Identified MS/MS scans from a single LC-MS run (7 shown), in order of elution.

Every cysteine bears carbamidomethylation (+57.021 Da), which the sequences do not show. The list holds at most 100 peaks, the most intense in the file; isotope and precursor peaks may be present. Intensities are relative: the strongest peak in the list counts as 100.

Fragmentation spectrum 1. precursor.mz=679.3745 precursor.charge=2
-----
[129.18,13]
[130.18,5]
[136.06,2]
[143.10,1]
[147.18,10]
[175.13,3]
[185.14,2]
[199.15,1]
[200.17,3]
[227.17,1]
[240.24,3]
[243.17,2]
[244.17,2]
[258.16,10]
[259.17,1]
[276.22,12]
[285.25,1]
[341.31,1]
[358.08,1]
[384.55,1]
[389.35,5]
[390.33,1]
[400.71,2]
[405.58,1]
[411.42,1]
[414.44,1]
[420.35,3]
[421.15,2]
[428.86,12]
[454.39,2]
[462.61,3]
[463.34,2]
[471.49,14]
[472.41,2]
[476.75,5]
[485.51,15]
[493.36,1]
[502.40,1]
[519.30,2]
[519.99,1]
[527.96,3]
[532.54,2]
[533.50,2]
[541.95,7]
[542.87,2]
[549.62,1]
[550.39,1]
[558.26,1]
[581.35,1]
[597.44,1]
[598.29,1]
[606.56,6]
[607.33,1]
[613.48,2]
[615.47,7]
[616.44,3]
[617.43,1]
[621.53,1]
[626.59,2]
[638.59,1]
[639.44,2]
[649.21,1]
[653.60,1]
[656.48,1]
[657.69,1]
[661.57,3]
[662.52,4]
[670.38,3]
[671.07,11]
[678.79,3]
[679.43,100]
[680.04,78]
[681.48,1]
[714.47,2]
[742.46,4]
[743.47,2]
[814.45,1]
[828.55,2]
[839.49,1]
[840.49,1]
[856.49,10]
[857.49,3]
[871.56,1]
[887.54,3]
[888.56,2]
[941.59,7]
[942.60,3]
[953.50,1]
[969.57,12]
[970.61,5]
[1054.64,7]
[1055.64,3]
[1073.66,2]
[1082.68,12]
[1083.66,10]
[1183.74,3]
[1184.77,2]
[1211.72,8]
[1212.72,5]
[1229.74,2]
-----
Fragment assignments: 147.18: y1 | 276.22: y2 | 389.35: y3 | 502.40: y4 | 616.44: y5 | 887.54: y8 | 1073.66: y10 | 1229.74: y11 | 615.47: y11²⁺ | 285.25: b2 | 613.48: b6 | 742.46: b7 | 856.49: b8 | 428.86: b8²⁺ | 969.57: b9 | 485.51: b9²⁺ | 1082.68: b10 | 541.95: b10²⁺ | 1211.72: b11 | 129.18: y1-H2O | 454.39: b4-NH3 | 839.49: b8-NH3 | 670.38: p-H2O²⁺ | 390.33: y3 isotope | 617.43: y5 isotope | 743.47: b7 isotope | 857.49: b8 isotope | 888.56: y8 isotope | 970.61: b9 isotope | 1083.66: b10 isotope
Best candidate: KRADAAENLLEK
Probability: 99%
Could also be: none in contention

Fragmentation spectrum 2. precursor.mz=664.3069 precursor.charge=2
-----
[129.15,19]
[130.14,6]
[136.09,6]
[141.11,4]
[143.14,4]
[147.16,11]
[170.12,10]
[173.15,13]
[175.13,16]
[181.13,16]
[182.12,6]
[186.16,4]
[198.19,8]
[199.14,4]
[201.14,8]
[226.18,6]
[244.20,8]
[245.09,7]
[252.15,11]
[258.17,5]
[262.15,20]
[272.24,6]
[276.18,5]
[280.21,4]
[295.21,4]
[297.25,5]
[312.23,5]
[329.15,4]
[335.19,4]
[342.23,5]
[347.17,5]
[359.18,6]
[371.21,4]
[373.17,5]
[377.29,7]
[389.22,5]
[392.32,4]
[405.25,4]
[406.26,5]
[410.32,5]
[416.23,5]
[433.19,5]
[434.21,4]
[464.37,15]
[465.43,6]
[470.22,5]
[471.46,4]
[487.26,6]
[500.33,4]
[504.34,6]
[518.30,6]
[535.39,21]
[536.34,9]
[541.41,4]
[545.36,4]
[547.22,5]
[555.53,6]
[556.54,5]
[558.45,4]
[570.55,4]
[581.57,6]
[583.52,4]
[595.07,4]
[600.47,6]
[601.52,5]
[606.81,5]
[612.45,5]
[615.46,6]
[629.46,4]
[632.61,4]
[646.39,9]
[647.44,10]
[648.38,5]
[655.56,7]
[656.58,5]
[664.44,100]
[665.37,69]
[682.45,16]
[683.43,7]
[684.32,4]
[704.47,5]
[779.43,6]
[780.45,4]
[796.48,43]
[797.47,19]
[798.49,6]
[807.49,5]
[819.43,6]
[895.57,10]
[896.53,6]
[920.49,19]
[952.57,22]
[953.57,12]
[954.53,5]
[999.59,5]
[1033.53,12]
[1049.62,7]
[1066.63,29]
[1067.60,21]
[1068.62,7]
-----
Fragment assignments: 175.13: y1 | 276.18: y2 | 377.29: y3 | 464.37: y4 | 535.39: y5 | 682.45: y6 | 796.48: y7 | 895.57: y8 | 952.57: y9 | 1066.63: y10 | 262.15: b2 | 433.19: b4 | 646.39: b6 | 518.30: y5-NH3 | 779.43: y7-NH3 | 1049.62: y10-NH3 | 244.20: b2-H2O | 359.18: b3-NH3 | 416.23: b4-NH3 | 405.25: a4 | 504.34: a5 | 655.56: p-H2O²⁺ | 465.43: y4 isotope | 536.34: y5 isotope | 683.43: y6 isotope | 797.47: y7 isotope | 896.53: y8 isotope | 953.57: y9 isotope | 1067.60: y10 isotope
Best candidate: NM[Oxidation]NGVNFASTTR
Probability: 99%
Could also be: none in contention

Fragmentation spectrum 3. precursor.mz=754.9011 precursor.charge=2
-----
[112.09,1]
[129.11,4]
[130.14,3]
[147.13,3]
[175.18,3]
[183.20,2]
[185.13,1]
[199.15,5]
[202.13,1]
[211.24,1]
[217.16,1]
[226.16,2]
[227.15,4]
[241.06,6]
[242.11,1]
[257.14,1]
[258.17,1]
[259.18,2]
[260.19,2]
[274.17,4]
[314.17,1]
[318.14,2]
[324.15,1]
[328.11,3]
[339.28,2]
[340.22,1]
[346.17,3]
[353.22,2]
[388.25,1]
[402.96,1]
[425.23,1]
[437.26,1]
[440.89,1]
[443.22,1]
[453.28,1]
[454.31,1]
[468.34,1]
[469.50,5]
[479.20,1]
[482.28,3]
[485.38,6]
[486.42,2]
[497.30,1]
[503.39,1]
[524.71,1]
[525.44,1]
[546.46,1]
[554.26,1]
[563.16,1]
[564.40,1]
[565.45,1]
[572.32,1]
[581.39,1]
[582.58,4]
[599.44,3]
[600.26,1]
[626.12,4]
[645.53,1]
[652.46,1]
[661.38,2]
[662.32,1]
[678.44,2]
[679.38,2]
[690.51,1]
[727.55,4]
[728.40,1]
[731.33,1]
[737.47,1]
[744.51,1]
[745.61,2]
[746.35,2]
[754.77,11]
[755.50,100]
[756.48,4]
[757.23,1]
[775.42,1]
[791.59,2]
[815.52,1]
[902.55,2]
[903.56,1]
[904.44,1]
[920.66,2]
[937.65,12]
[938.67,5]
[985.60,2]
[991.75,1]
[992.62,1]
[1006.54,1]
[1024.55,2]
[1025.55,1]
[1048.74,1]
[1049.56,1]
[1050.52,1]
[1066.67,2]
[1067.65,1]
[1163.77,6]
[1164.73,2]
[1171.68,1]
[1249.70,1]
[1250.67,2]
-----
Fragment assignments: 147.13: y1 | 260.19: y2 | 388.25: y3 | 485.38: y4 | 599.44: y5 | 727.55: y6 | 937.65: y8 | 469.50: y8²⁺ | 1066.67: y9 | 1163.77: y10 | 582.58: y10²⁺ | 1250.67: y11 | 626.12: y11²⁺ | 690.51: y12²⁺ | 259.18: b2 | 346.17: b3 | 443.22: b4 | 572.32: b5 | 1024.55: b9 | 1249.70: b11 | 129.11: y1-H2O | 468.34: y4-NH3 | 581.39: y5-H2O | 920.66: y8-NH3 | 1048.74: y9-H2O | 241.06: b2-H2O | 328.11: b3-H2O | 425.23: b4-H2O | 554.26: b5-H2O | 1006.54: b9-H2O | 318.14: a3 | 486.42: y4 isotope | 600.26: y5 isotope | 728.40: y6 isotope | 938.67: y8 isotope | 1025.55: b9 isotope | 1067.65: y9 isotope | 1164.73: y10 isotope
Best candidate: [Acetyl]-SESPEPIKNPQIK
Probability: 99%
Could also be: none in contention

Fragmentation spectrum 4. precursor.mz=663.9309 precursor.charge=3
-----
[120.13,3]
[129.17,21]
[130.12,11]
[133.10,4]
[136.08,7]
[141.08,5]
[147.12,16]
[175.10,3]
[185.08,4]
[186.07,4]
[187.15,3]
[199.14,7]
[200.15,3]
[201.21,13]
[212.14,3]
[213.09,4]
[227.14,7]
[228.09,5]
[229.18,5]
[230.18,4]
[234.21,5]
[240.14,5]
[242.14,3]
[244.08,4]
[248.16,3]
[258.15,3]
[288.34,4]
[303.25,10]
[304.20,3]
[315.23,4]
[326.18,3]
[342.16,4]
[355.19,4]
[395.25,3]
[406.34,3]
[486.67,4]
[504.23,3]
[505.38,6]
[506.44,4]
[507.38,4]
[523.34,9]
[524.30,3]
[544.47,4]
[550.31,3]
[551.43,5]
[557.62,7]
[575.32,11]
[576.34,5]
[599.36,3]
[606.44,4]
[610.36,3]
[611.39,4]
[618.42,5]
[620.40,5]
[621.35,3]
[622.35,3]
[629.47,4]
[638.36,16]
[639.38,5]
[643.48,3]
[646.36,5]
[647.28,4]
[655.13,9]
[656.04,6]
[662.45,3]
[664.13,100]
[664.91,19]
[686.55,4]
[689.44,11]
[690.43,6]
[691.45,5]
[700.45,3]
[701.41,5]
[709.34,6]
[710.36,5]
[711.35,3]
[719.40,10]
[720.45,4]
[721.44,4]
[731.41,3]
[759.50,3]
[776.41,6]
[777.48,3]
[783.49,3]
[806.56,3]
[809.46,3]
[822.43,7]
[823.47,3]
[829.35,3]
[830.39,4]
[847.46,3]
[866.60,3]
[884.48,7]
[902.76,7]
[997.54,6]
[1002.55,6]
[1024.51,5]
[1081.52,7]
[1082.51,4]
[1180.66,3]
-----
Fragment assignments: 147.12: y1 | 234.21: y2 | 575.32: y5 | 719.40: y7 | 847.46: y8 | 229.18: b2 | 129.17: y1-H2O | 830.39: y8-NH3 | 201.21: a2 | 136.08: imm. Y | 576.34: y5 isotope | 720.45: y7 isotope
Best candidate: DLSCYACGSEQGSPEDSK
Probability: 99%
Could also be: none in contention

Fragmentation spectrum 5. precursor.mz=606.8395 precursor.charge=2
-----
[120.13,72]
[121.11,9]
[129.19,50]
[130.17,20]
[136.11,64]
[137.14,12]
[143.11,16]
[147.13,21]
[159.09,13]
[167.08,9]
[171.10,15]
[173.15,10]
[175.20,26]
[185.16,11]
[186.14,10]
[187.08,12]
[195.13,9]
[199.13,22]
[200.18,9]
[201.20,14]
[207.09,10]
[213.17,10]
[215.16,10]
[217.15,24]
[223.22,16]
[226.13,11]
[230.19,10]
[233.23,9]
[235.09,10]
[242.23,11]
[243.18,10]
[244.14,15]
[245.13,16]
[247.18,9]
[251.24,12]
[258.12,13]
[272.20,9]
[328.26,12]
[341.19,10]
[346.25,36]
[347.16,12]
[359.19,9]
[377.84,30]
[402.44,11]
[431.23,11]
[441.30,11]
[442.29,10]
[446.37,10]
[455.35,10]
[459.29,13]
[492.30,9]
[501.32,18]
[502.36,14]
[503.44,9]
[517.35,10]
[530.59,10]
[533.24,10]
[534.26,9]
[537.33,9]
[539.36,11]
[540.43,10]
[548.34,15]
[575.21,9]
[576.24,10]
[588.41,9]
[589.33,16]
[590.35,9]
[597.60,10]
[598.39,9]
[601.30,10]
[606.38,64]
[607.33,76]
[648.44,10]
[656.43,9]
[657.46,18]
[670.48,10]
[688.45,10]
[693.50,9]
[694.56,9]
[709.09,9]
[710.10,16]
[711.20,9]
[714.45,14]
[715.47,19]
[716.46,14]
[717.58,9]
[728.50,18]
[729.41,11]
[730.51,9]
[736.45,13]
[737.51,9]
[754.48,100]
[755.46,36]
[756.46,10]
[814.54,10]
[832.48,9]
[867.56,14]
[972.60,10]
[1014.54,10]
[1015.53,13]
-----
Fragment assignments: 175.20: y1 | 402.44: y3 | 657.46: y6 | 754.48: y7 | 377.84: y7²⁺ | 867.56: y8 | 1014.54: y9 | 199.13: b2 | 346.25: b3 | 328.26: b3-H2O | 171.10: a2 | 441.30: b4-H2O or y4-H2O | 459.29: y4 or b4 | 736.45: b7-H2O or y7-H2O | 120.13: imm. F | 755.46: y7 isotope
Best candidate: TPFLPPTGVQR
Probability: 99%
Could also be: none in contention

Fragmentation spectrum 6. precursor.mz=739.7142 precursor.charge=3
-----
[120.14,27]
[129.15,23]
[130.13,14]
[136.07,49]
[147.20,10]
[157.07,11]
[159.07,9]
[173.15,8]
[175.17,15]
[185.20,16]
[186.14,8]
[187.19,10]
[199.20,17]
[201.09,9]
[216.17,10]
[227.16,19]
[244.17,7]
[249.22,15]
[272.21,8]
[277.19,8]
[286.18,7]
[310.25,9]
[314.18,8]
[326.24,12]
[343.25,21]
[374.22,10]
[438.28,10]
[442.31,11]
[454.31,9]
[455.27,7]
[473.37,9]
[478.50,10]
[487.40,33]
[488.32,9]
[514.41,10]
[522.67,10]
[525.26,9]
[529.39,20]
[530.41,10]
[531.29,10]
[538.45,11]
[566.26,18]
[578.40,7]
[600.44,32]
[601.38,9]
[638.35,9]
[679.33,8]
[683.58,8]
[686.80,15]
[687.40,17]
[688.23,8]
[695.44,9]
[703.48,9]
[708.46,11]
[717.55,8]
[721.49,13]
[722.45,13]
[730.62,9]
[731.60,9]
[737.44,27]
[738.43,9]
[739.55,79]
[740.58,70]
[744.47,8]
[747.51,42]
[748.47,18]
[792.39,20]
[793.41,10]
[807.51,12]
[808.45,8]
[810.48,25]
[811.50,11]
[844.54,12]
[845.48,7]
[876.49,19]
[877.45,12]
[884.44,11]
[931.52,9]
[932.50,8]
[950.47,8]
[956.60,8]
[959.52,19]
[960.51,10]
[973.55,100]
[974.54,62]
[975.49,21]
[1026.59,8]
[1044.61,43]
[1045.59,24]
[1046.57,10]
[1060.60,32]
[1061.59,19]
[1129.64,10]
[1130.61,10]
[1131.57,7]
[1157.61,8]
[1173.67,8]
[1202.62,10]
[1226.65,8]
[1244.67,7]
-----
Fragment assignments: 175.17: y1 | 343.25: y3 | 442.31: y4 | 529.39: y5 | 600.44: y6 | 747.51: y7 | 876.49: y8 | 1060.60: y10 | 1173.67: y11 | 438.28: b4 | 525.26: b5 | 638.35: b6 | 810.48: b8 | 1044.61: b10 | 1157.61: b11 | 326.24: y3-NH3 | 578.40: y11-H2O²⁺ | 1026.59: b10-H2O | 487.40: b9²⁺ or y9²⁺ | 956.60: y9-NH3 or b9-NH3 | 973.55: y9 or b9 | 120.14: imm. F | 136.07: imm. Y | 530.41: y5 isotope | 601.38: y6 isotope | 748.47: y7 isotope | 811.50: b8 isotope | 877.45: y8 isotope | 1045.59: b10 isotope | 1061.59: y10 isotope
Best candidate: NSVHSLTAYALSPEFASVPAR
Probability: 99%
Could also be: none in contention

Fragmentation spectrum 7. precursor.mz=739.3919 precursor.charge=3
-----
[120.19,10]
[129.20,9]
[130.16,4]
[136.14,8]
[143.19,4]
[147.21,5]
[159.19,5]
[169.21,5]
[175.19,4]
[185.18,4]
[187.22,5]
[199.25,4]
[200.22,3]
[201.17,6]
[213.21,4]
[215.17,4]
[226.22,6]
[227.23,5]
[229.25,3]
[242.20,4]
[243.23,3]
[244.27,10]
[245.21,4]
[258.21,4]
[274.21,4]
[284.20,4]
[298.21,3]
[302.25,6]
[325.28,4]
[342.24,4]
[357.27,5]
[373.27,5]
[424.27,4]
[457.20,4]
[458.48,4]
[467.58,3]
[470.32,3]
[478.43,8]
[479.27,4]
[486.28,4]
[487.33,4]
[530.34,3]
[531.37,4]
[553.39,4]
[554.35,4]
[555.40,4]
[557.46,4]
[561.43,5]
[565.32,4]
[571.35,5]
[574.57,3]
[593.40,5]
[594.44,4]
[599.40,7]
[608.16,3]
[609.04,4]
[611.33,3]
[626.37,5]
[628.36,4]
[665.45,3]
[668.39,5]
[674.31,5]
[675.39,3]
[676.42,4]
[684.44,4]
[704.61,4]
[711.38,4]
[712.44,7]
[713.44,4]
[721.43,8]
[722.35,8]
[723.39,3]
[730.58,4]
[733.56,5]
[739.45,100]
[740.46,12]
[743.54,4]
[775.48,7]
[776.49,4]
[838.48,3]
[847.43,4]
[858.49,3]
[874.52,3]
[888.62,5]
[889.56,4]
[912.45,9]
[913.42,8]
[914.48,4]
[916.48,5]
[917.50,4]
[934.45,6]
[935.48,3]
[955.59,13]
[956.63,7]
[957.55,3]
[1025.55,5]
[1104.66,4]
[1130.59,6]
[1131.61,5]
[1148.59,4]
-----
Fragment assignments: 147.21: y1 | 244.27: y2 | 357.27: y3 | 470.32: y4 | 743.54: y6 | 858.49: y7 | 955.59: y8 | 561.43: b5 | 676.42: b6 | 847.43: b8 | 424.27: b8²⁺ | 934.45: b9 | 1148.59: b11 | 129.20: y1-H2O | 226.22: y2-H2O | 120.19: imm. F | 935.48: b9 isotope | 956.63: y8 isotope
Best candidate: KGDFLDGNSLTLPDCILLPK
Probability: 99%
Could also be: none in contention

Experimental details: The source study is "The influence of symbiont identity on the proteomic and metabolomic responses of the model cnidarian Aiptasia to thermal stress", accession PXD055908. In terms of species, the sample is from Exaiptasia diaphana. Recorded for this sample: material: host tissue fraction (symbionts removed). Digestion enzyme: trypsin. Fragmentation by HCD; spectra measured on Orbitrap Fusion Lumos. Expect fragment mass errors of up to 0.5 m/z.